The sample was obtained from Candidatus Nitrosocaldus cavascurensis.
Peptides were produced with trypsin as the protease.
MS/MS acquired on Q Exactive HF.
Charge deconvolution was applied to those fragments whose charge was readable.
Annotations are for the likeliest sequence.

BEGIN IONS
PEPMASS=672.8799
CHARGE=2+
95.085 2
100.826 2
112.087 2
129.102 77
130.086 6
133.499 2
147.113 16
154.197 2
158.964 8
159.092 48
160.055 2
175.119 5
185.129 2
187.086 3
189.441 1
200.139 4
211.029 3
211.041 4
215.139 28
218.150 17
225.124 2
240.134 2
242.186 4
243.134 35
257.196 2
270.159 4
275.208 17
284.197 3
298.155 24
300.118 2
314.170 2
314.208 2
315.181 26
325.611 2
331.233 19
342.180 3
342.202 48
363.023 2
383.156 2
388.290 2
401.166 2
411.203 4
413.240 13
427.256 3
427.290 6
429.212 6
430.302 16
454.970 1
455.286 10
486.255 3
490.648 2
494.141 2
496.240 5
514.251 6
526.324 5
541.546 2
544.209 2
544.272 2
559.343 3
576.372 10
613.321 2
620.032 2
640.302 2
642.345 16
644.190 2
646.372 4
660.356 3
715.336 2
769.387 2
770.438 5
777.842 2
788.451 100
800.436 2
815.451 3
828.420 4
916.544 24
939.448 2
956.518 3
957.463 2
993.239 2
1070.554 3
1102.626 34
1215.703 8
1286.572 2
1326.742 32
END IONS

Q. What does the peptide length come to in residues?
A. Residues: 11.

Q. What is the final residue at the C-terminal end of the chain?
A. Residue: lysine (K).

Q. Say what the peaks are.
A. 147.113: y1 +K, 275.208: y2 +K, 388.290: y3 +I, 576.372: y5 +ST, 788.451: y7 +PD, 916.544: y8 +K, 1102.626: y9 +W, 1215.703: y10 +I, 243.134: b2 +EI, 429.212: b3 +W, 769.387: b6 +KPD, 957.463: b8 +ST, 1070.554: b9 +I, 129.102: y1-H2O, 130.086: y1-NH3, 257.196: y2-H2O, 559.343: y5-NH3, 770.438: y7-H2O, 225.124: b2-H2O, 411.203: b3-H2O, 939.448: b8-H2O, 215.139: a2, 242.186: int. IK, 300.118: int. PDS, 315.181: int. WK, 401.166: int. PDST, 514.251: int. PDSTI, 642.345: int. PDSTIK, 159.092: immonium W

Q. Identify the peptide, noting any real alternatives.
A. EIWKPDSTIKK
Confidence: high, 99%

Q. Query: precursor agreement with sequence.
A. Referenced to the computed m/z of 672.8797, the error is +0.3 ppm.

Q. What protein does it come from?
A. ABC-type phosphate transport system, periplasmic component (sphX, A0A2K5ATA2), residues 169 to 179.

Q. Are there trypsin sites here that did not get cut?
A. Yes: after K10 (1 in all).